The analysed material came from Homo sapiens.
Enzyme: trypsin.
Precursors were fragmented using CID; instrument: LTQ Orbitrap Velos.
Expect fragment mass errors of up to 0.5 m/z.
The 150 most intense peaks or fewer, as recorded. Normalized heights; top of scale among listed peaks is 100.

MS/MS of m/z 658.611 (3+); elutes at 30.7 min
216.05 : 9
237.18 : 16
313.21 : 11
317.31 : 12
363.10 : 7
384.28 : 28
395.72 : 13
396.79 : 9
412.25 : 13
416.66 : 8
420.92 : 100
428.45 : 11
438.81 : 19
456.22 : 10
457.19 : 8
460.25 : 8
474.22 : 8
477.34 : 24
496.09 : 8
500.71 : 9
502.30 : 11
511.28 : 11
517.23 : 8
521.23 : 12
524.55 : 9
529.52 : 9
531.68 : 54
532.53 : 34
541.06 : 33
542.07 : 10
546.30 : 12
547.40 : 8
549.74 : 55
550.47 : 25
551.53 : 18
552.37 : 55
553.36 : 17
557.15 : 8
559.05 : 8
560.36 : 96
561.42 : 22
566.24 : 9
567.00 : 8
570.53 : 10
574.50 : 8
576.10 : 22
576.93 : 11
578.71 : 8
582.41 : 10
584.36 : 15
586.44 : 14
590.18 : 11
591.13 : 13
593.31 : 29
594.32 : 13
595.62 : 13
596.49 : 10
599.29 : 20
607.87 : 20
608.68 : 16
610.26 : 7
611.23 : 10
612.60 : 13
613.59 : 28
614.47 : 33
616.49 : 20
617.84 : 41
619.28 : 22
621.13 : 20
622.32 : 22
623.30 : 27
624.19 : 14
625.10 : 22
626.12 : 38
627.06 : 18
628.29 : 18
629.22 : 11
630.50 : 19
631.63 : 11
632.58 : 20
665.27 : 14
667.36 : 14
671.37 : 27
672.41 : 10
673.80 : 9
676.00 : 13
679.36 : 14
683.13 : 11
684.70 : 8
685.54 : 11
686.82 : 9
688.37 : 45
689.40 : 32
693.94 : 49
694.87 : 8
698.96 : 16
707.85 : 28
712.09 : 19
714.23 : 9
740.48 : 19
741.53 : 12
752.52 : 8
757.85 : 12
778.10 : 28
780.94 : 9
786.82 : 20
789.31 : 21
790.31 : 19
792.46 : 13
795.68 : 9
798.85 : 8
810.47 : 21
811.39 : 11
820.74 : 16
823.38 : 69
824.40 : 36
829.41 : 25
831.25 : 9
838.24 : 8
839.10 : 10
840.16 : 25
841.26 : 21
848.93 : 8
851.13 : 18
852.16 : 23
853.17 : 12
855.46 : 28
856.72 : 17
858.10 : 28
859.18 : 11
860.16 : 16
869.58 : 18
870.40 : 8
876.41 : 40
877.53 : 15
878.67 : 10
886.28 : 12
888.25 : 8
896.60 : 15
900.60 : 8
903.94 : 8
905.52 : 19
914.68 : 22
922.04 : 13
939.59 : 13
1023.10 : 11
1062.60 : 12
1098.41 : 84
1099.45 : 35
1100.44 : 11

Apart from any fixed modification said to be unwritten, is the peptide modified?
Yes, the following: phosphorylation on Y9 and phosphorylation on Y13.

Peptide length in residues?
16 residues long.

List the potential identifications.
{"VHFPASTDY[+79.9663]STQY[+79.9663]GLK": "almost certain"}

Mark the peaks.
y3 317.31; y5 688.37; y6 789.31; y7 876.41; y9^2+ 617.84; y14^2+ 869.58; b2 237.18; b3 384.28; b5 552.37; b7 740.48; b8 855.46; b8^2+ 428.45; b9 1098.41; b9^2+ 549.74; b10^2+ 593.31; b12^2+ 707.85; b13^2+ 829.41; b14^2+ 858.10; y5-NH3 671.37; y4 or y8^2+ 560.36; b5 M+1 553.36; y5-NH3 M+1 672.41; y7 M+1 877.53; b9 M+1 1099.45